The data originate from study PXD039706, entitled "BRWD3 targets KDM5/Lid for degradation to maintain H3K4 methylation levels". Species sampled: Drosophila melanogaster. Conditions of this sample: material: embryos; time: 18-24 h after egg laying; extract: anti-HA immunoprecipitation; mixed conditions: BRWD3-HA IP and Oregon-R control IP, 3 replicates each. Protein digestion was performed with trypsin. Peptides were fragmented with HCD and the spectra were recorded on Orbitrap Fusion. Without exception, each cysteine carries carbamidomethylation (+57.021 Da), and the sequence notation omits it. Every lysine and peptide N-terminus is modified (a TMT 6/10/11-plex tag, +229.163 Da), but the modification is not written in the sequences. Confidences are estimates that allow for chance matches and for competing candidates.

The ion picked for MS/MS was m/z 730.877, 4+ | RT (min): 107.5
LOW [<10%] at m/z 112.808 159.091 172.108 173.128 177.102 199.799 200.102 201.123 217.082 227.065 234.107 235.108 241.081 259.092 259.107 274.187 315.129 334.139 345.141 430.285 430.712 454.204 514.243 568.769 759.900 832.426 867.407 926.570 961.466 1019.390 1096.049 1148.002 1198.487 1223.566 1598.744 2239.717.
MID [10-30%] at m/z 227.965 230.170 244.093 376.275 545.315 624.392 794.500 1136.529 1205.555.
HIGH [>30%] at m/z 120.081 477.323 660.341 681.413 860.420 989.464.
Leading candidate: SIDDAEEFSLTDQAFDILGFTK
Assignment confidence: 99%
Calculated mass: 2919.4795 Da
Backbone bonds with an ion: 12 of 21
Peaks accounted for: 120.081 is F immonium | 172.108 is int(QA-CO) | 173.128 is int(SL-CO) | 200.102 is int(QA) | 201.123 is int(SL) | 217.082 is int(TD) | 230.170 is cleaved tag | 235.108 is int(FS) | 241.081 is int(EE-H2O) | 244.093 is int(DQ) | 259.092 is int(EE) | 315.129 is int(DQA) | 334.139 is int(AFD) | 345.141 is int(TDQ) | 376.275 is y1 | 430.285 is b2 | 477.323 is y2 | 545.315 is b3 | 624.392 is y3 | 660.341 is b4 | 681.413 is y4 | 794.500 is y5 | 832.426 is a6 | 860.420 is b6 | 961.466 is a7 | 989.464 is b7 | 1136.529 is b8 | 1205.555 is b9-H2O | 1223.566 is b9